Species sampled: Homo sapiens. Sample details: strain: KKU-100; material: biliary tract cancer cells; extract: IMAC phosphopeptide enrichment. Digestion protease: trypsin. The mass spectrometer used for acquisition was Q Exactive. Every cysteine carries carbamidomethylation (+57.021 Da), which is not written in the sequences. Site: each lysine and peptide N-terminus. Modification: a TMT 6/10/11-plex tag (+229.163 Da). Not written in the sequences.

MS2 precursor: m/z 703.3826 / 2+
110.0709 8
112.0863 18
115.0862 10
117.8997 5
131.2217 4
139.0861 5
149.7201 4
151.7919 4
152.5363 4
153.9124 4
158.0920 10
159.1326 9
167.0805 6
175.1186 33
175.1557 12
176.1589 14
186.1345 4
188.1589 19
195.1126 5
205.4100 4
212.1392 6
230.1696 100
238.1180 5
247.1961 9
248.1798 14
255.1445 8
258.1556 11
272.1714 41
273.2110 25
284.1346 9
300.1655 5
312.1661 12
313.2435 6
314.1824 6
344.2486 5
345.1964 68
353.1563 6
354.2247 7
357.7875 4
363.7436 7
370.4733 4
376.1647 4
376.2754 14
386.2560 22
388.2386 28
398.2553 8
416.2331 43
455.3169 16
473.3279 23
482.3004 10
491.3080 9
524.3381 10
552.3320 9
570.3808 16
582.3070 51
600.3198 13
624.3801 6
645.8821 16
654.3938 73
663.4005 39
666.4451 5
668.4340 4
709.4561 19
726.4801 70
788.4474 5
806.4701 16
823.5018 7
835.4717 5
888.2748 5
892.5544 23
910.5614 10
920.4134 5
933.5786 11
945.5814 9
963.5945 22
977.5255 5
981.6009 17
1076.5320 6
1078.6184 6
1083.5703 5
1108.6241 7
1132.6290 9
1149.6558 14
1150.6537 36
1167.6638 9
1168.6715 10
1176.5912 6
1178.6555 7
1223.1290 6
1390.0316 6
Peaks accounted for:
y1 +R: 175.1186
y2 +P: 272.1714
y4 +PK: 726.4801
y4++: 363.7436
b1 +D: 345.1964
b2 +A: 416.2331
y1-NH3: 158.0920
y2-NH3: 255.1445
y4-NH3: 709.4561
y5-H3PO4++: 398.2553
y6-H3PO4: 892.5544
y7-H3PO4: 963.5945
y7-H3PO4++: 482.3004
b4-H3PO4: 582.3070
a2: 388.2386
p-H3PO4++: 654.3938
imm(R-NH3): 112.0863
intact tag: 230.1696
Suggested sequence: DAPS[Phospho]PKPR 0.99
Modifications: phosphorylation on S4 | Explained intensity: 48% | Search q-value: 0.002 | From protein: Palmdelphin (PALMD, Q9NP74) | Position in protein: 361-368 | Measured neutral mass: 1404.751 Da | Residues the ladder does not order: P3-S4, P5-K6